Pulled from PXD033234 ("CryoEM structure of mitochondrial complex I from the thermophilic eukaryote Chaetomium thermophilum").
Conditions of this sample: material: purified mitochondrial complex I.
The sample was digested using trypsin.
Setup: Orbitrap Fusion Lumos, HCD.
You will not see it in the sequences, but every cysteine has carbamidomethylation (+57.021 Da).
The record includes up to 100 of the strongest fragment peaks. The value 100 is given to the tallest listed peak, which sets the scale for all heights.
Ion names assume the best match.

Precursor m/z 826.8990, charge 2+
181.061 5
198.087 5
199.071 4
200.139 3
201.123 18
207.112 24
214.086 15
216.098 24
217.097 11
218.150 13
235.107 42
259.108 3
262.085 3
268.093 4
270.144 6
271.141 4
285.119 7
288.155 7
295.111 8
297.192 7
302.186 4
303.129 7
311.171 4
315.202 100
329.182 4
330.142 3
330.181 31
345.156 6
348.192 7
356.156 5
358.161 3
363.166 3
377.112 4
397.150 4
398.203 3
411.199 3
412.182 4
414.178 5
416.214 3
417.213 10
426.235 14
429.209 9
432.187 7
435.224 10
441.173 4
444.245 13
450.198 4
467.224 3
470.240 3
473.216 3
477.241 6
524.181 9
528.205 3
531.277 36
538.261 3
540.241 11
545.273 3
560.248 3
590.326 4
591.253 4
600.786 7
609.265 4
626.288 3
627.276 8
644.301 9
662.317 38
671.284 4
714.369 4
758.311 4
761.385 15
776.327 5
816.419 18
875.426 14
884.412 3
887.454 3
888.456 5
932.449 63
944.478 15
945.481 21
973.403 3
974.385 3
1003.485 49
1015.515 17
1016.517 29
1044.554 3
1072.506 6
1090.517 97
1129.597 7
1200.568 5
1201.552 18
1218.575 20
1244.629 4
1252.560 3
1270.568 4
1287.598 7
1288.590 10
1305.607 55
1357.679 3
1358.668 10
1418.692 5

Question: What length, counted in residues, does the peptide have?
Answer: It has 16 residues.

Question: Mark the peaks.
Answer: 218.150 [y2 +AK], 315.202 [y3 +P], 444.245 [y4 +E], 531.277 [y5 +S], 662.317 [y6 +M], 761.385 [y7 +V], 875.426 [y8 +N], 932.449 [y9 +G], 1003.485 [y10 +A], 1090.517 [y11 +S], 1218.575 [y12 +Q], 1305.607 [y13 +S], 1418.692 [y14 +I], 235.107 [b2 +FS], 348.192 [b3 +I], 435.224 [b4 +S], 200.139 [y2-H2O], 201.123 [y2-NH3], 297.192 [y3-H2O], 426.235 [y4-H2O], 644.301 [y6-H2O], 429.209 [y8-H2O^2], 1072.506 [y11-H2O], 1200.568 [y12-H2O], 1201.552 [y12-NH3], 600.786 [y12-H2O^2], 1287.598 [y13-H2O], 1288.590 [y13-NH3], 217.097 [b2-H2O], 330.181 [b3-H2O], 417.213 [b4-H2O], 545.273 [b5-H2O], 207.112 [a2], 198.087 [internal SQ-H2O], 216.098 [internal SQ], 270.144 [internal SIS-H2O], 271.141 [internal GNV], 285.119 [internal SQS-H2O], 288.155 [internal SIS], 303.129 [internal SQS], 311.171 [internal ISQ-H2O], 329.182 [internal ISQ], 330.142 [internal SAGN], 345.156 [internal NVM], 416.214 [internal SISQ], 432.187 [internal NVMS]

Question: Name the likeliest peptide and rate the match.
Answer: FSISQSAGNVMSEPAK
Confidence in the match: 0.99

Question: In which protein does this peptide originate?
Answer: Lon protease homolog, mitochondrial (PIM1, G0S8D7, Chaetomium thermophilum), residues 398 to 413.

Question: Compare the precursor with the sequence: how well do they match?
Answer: The calculated m/z equals 826.9011; accordingly, the error equals -2.5 ppm.